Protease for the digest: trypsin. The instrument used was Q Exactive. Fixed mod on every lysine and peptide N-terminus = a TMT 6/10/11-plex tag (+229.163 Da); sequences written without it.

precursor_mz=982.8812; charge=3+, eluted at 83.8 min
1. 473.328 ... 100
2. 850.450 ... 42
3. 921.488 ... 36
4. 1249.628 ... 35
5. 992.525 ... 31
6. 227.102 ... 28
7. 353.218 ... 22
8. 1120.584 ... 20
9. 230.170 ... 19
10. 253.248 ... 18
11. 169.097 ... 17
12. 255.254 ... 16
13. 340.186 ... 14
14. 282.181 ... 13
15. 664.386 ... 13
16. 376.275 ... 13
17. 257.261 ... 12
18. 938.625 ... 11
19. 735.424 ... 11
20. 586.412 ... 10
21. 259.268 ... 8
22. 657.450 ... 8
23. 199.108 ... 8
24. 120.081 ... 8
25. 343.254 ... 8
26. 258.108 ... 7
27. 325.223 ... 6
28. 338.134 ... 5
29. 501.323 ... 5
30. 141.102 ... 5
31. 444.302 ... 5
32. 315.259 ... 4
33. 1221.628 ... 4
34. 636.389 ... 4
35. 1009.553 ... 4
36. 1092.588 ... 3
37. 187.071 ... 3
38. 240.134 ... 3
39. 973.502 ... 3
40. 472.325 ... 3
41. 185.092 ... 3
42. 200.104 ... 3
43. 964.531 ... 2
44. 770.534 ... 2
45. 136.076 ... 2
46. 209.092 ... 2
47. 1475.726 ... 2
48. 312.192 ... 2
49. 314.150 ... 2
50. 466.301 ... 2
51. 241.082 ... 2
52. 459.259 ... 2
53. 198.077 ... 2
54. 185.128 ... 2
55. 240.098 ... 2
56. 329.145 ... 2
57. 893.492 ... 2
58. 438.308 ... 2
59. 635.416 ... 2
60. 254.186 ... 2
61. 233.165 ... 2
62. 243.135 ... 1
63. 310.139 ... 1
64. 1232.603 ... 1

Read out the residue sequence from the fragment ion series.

Charge 3+ and m/z 982.8812 put the neutral mass of the precursor at 2945.622 Da.

y fragments, read from the C-terminus, starting with one water and one proton (19.018):
y1 376.275: +357.257 = K(+229.16)
y2 473.328: +97.053 = P
y3 586.412: +113.084 = L/I
y4 657.450: +71.038 = A
y5 770.534: +113.084 = L/I
y7 938.625: +168.091 = a gap that could be A + P
Step from the final y ion to the whole peptide (MH+): 2008.00 = unidentified residues

b series, reading in from the N-terminus, initial value a proton (1.007):
b1 343.254: +342.247 = L/I with the terminal +229.16
b2 444.302: +101.048 = T
b3 501.323: +57.021 = G
b4 664.386: +163.063 = Y
b5 735.424: +71.038 = A
b6 850.450: +115.026 = D
b7 921.488: +71.038 = A
b8 992.525: +71.037 = A
b9 1120.584: +128.059 = Q
b10 1249.628: +129.044 = E
b12 1475.726: +226.098 = a gap that could be E + P

The complement of y 938.625 lies 533.29 from b 1475.726: unidentified residues

Sequence with mass gaps: LTGYADAAQE<226.098><533.29><168.091>LALPK. I and L are not distinguished.

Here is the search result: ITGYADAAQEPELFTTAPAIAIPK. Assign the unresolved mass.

PE weighs 226.095, for the gap of 226.098.
LFTTA weighs 533.285, for the gap of 533.29.
PA weighs 168.090, for the gap of 168.091.
Whole peptide: calculated 2945.616 Da, measured 2945.622.

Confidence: confident
Assigned peaks:
120.081 → imm(F)
136.076 → imm(Y)
141.102 → internal AP-CO
169.097 → internal AP
185.128 → internal AI
187.071 → internal AD
199.108 → internal EP-CO
200.104 → internal AQ
209.092 → internal EP-H2O
227.102 → internal EP
230.170 → cleaved tag
240.098 → internal QE-H2O
240.134 → internal APA
243.135 → internal EL
258.108 → internal QE
282.181 → internal PAI
315.259 → a1
329.145 → internal AQE
340.186 → internal PEL
343.254 → b1
353.218 → internal APAI
376.275 → y1
444.302 → b2
466.301 → internal PAIAI
473.328 → y2
501.323 → b3
586.412 → y3
636.389 → a4
657.450 → y4
664.386 → b4
735.424 → b5
770.534 → y5
850.450 → b6
893.492 → a7
921.488 → b7
938.625 → y7
964.531 → a8
992.525 → b8
1092.588 → a9
1120.584 → b9
1221.628 → a10
1232.603 → b10-NH3
1249.628 → b10
1475.726 → b12